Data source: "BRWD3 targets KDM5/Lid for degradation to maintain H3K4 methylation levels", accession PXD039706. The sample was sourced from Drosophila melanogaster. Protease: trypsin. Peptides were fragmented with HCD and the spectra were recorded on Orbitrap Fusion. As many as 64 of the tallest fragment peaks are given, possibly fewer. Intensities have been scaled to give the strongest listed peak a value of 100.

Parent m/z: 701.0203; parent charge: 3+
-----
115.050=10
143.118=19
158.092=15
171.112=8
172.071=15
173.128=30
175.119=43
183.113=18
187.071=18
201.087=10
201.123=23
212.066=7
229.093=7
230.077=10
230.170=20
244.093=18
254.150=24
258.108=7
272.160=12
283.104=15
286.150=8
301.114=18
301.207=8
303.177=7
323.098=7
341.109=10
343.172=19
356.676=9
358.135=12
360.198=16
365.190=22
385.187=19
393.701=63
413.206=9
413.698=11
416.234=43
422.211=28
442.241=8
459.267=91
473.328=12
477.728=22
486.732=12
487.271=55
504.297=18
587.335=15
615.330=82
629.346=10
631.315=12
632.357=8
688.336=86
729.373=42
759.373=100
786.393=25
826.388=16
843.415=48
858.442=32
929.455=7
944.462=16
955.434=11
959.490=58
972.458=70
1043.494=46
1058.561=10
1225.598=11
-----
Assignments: 175.119 y1; 303.177 y3; 360.198 y4; 459.267 y5; 631.315 y7; 688.336 y8; 759.373 y9; 858.442 y10; 959.490 y11; 1058.561 y12; 301.207 b1; 416.234 b2; 487.271 b3; 615.330 b4; 729.373 b5; 786.393 b6; 843.415 b7; 972.458 b8; 1043.494 b9; 158.092 y1-NH3; 286.150 y3-NH3; 343.172 y4-NH3; 442.241 y5-NH3; 826.388 b7-NH3; 955.434 b8-NH3; 1225.598 b11-H2O; 587.335 a4; 944.462 a8; 115.050 int. GG; 143.118 int. AV-CO; 171.112 int. AV; 172.071 int. NG; 173.128 int. VT-CO; 183.113 int. VT-H2O; 187.071 int. DA; 201.087 int. EA; 201.123 int. VT; 229.093 int. NGG; 230.077 int. GGD; 244.093 int. GGE; 254.150 int. AVT-H2O; 258.108 int. GEA; 272.160 int. AVT; 301.114 int. AGGD; 358.135 int. NGGE; 230.170 cleaved tag
Best hit: (tmt)-ADAQNGGEAVTVAGGDVGGAR (almost certain, 99%)
PTMs: a TMT 6/10/11-plex tag on the N-terminus
Theoretical neutral mass: 2100.0399 Da
Error: -0.4 ppm
Source protein: LD30155p (lost, Q9VN21)
Position in protein: 516-536
Organism: Drosophila melanogaster
Precursor neutral mass: 2100.039 Da
Residues whose order the peaks leave open: G15-D16, G19-A20